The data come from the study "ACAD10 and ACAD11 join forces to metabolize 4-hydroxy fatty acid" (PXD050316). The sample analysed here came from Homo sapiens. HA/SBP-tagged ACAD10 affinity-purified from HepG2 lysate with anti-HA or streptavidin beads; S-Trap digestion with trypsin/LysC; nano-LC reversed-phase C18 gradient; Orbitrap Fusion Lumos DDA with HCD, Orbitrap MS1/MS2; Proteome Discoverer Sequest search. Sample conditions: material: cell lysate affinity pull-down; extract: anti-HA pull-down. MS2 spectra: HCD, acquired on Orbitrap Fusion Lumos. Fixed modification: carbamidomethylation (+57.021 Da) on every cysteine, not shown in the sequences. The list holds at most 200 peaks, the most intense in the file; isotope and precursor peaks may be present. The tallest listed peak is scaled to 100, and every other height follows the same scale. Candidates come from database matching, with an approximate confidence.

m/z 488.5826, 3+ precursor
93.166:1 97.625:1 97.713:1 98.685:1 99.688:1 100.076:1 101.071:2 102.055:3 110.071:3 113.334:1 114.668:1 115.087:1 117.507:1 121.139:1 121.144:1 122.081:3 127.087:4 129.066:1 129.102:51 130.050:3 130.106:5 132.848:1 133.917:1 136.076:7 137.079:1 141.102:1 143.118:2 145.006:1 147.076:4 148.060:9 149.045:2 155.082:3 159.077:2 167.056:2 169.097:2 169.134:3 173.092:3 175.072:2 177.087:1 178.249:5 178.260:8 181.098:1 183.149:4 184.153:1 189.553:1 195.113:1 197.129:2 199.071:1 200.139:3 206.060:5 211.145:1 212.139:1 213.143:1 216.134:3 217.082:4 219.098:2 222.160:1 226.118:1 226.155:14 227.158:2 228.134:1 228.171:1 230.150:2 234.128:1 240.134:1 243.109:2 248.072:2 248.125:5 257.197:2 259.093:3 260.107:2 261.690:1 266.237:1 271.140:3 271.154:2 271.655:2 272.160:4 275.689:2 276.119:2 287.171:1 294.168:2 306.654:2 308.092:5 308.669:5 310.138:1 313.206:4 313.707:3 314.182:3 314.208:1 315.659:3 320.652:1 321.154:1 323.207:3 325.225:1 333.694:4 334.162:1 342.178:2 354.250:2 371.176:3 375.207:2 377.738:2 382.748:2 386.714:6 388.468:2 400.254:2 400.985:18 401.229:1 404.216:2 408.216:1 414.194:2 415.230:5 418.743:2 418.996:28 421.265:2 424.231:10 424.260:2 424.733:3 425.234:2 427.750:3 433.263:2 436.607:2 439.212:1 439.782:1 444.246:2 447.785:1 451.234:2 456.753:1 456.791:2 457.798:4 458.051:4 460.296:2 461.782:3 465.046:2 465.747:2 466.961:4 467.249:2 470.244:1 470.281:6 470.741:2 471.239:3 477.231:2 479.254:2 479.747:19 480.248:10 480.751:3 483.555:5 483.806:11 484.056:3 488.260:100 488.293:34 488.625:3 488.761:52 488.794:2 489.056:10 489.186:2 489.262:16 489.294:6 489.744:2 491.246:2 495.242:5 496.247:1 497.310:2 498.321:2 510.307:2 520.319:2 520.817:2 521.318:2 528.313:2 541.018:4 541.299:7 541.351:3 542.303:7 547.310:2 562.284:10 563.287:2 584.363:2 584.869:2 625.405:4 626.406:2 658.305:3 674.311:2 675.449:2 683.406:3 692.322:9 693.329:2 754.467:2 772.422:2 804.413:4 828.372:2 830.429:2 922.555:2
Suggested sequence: SSSKSSQPLASKQE - 0.90
Mods: none; Matched intensity: 8%; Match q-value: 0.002; From protein: High mobility group protein HMG-I/HMG-Y (HMGA1, P17096); Protein's organism: Homo sapiens; Observed mass: 1462.726 Da
Identified fragments: 101.071 [imm(Q)]; 102.055 [imm(E)]; 130.050 [y1-H2O]; 147.076 [a2]; 148.060 [y1]; 175.072 [b2]; 259.093 [y2-NH3]; 276.119 [y2]; 386.714 [y7 2+]; 404.216 [y3]; 477.231 [b5]; 491.246 [y4]; 562.284 [y5]; 563.287 [y5 13C]; 674.311 [b7-H2O]; 692.322 [b7]; 693.329 [b7 13C]; 772.422 [y7]